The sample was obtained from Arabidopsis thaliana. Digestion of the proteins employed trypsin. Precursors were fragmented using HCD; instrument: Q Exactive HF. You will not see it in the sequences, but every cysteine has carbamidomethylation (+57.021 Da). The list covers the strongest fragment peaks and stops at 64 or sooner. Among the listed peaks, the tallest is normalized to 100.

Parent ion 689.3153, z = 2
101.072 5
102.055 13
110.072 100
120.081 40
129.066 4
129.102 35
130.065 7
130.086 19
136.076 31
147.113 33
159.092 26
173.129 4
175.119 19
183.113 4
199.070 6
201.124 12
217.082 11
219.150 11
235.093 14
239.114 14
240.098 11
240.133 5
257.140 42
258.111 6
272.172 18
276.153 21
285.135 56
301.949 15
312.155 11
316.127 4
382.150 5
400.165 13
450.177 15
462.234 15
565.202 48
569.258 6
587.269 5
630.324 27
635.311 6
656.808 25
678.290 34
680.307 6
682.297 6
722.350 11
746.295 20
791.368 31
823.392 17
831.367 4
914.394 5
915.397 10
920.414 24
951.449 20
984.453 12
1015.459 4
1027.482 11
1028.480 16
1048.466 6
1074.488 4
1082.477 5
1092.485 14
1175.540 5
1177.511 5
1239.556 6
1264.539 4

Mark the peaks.
- 175.12: y1
- 450.18: y3
- 565.20: y4
- 678.29: y5
- 791.37: y6
- 920.41: y7
- 1048.47: y8
- 1177.51: y9
- 1264.54: y10
- 201.12: b2
- 587.27: b5
- 183.11: b2-H2O
- 312.16: b3-H2O
- 569.26: b5-H2O
- 173.13: a2
- 680.31: prec-H2O 2+
- 101.07: immonium Q
- 102.06: immonium E

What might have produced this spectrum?
  LSEQELIDCDR | 99%

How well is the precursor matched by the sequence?
Taking 689.3194 as the calculated m/z, the error equals -5.9 ppm.